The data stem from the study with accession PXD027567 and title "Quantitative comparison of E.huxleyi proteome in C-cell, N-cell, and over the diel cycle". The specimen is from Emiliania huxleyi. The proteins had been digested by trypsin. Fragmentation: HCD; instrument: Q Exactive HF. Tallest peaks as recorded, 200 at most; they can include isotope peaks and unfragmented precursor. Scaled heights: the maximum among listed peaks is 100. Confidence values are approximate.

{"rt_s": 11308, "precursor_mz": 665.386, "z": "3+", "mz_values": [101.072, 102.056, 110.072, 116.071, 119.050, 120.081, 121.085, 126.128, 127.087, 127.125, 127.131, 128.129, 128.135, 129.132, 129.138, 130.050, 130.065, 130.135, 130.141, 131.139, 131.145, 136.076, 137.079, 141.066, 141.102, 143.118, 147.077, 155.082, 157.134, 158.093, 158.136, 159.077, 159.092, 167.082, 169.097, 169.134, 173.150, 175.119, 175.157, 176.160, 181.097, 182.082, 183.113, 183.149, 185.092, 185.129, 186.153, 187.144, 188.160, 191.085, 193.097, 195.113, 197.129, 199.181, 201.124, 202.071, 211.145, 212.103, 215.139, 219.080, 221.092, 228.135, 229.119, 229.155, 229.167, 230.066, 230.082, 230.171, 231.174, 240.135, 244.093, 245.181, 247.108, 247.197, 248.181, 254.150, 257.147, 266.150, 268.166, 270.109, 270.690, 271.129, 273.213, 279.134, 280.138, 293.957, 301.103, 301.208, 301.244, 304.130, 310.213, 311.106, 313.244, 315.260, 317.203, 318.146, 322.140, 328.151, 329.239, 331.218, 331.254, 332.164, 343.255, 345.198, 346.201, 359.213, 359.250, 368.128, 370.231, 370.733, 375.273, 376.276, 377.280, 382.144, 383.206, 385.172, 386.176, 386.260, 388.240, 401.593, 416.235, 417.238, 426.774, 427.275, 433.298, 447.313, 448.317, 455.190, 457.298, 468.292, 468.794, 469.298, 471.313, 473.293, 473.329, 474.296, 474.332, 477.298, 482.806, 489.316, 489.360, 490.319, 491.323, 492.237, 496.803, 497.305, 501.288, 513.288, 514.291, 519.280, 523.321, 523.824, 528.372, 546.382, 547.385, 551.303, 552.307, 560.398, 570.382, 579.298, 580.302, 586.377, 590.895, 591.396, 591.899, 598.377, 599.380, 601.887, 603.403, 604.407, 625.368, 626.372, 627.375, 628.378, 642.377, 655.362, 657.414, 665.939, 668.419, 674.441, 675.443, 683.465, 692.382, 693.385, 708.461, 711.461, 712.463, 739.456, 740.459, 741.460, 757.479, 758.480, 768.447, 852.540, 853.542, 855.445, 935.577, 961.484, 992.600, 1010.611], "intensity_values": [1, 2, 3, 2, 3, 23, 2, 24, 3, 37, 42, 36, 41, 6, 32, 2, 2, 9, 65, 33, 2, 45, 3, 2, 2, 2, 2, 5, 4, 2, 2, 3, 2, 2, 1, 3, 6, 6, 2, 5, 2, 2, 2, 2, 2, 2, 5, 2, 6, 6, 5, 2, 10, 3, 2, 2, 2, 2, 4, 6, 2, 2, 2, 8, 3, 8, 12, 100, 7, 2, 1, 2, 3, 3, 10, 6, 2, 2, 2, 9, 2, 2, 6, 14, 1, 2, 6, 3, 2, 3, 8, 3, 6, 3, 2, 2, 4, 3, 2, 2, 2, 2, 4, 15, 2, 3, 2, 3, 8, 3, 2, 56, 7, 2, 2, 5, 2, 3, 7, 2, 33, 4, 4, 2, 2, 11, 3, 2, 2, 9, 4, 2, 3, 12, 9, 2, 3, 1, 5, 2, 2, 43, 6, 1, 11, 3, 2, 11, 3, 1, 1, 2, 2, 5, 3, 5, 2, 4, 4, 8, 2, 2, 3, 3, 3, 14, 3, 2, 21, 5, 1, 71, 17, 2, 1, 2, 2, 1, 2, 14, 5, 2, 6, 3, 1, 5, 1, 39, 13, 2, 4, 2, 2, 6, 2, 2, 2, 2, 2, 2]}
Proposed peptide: [TMT6plex]-DAPIILTGYM[Oxidation]ALNK[TMT6plex], probability 0.99
Chemical formula: C85[13C]8H154N18[15N]2O25S
Calculated mass: 1993.1324 Da
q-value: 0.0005
Neutral mass: 1993.136 Da
Annotated peaks: 126.128 tag reporter, 127.125 tag reporter, 127.131 tag reporter, 128.129 tag reporter, 128.135 tag reporter, 129.132 tag reporter, 129.138 tag reporter, 130.135 tag reporter, 130.141 tag reporter, 131.139 tag reporter, 131.145 tag reporter, 136.076 imm. Y, 137.079 imm. Y iso1, 141.066 int. TG-18, 141.102 int. AP-28, 157.134 int. AL-28, 159.077 int. TG, 169.097 int. AP, 183.149 int. PI-28, 185.129 int. AL, 187.144 int. LT-28, 191.085 int. M[Oxidation]A-28, 193.097 int. GY-28, 197.129 int. LT-18, 211.145 int. PI, 215.139 int. LT, 219.080 int. M[Oxidation]A, 221.092 int. GY, 228.135 int. LN, 230.171 whole tag, 231.174 whole tag iso1, 304.130 int. TGY-18, 311.106 int. YM[Oxidation], 317.203 a1, 322.140 int. TGY, 332.164 int. M[Oxidation]AL, 345.198 b1, 346.201 b1 iso1, 359.250 y1-17, 368.128 int. GYM[Oxidation], 376.276 y1, 377.280 y1 iso1, 382.144 int. YM[Oxidation]A, 388.240 a2, 416.235 b2, 417.238 b2 iso1, 473.293 y2-17, 474.296 y2-17 iso1, 490.319 y2, 491.323 y2 iso1, 513.288 b3, 514.291 b3 iso1, 586.377 y3-17, 598.377 a4, 599.380 a4 iso1, 603.403 y3, 604.407 y3 iso1, 626.372 b4, 627.375 b4 iso1, 628.378 b4 iso2, 657.414 y4-17, 674.441 y4, 675.443 y4 iso1, 711.461 a5, 712.463 a5 iso1, 739.456 b5, 740.459 b5 iso1, 741.460 b5 iso2, 757.479 y5-64, 758.480 y5-64 iso1, 852.540 b6, 853.542 b6 iso1, 935.577 b7-18, 992.600 b8-18, 1010.611 b8